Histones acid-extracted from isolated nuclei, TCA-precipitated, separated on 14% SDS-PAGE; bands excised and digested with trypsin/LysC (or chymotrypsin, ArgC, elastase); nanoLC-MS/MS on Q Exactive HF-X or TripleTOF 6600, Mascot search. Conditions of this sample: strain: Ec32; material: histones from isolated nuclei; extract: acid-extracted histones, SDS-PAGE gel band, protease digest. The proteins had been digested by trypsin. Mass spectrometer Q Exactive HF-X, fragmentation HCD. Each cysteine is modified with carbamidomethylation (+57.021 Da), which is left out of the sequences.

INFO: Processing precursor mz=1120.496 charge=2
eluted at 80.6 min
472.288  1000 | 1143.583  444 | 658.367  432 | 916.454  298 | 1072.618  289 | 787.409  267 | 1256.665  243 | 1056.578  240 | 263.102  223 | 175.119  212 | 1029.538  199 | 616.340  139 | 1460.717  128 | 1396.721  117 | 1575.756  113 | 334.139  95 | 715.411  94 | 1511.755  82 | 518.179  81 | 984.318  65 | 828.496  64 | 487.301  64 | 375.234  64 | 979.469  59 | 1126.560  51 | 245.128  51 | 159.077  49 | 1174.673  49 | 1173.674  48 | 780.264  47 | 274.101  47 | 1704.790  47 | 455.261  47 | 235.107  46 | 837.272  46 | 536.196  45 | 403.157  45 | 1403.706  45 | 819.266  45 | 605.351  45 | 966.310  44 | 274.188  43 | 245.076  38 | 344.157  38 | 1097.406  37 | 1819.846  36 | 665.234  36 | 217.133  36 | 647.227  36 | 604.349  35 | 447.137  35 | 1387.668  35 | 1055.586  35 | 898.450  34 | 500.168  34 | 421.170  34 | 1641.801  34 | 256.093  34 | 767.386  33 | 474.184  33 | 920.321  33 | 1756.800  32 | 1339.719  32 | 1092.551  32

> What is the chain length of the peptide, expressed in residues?
19 residues.

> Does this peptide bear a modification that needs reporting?
Yes. To be listed: oxidation on M9 and deamidation on Q13.

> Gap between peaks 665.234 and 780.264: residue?
A difference of 115.030 is observed; it matches aspartate (D), residue mass 115.027.

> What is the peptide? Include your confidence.
FDASDEDGM[Oxidation]INLQ[Deamidated]EWPTVR (99%)

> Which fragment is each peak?
159.077 → int AS
175.119 → y1
235.107 → a2
245.076 → int DE
256.093 → int DAS-H2O
263.102 → b2
274.101 → int DAS
274.188 → y2
334.139 → b3
375.234 → y3
403.157 → b4-H2O
421.170 → b4
447.137 → int SDED
455.261 → y4-NH3
472.288 → y4
536.196 → b5
647.227 → b6-H2O
658.367 → y5
665.234 → b6
780.264 → b7
787.409 → y6
898.450 → y7-H2O
916.454 → y7
920.321 → b9-CH4SO
966.310 → b9-H2O
984.318 → b9
1029.538 → y8
1097.406 → b10
1126.560 → y9-NH3
1143.583 → y9
1256.665 → y10
1396.721 → y12-CH4SO
1403.706 → y11
1460.717 → y12
1511.755 → y13-CH4SO
1575.756 → y13
1704.790 → y14

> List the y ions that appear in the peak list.
y1, y2, y3, y4, y5, y6, y7, y8, y9, y10, y11, y12, y13 and y14.

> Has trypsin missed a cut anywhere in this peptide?
Count: 0.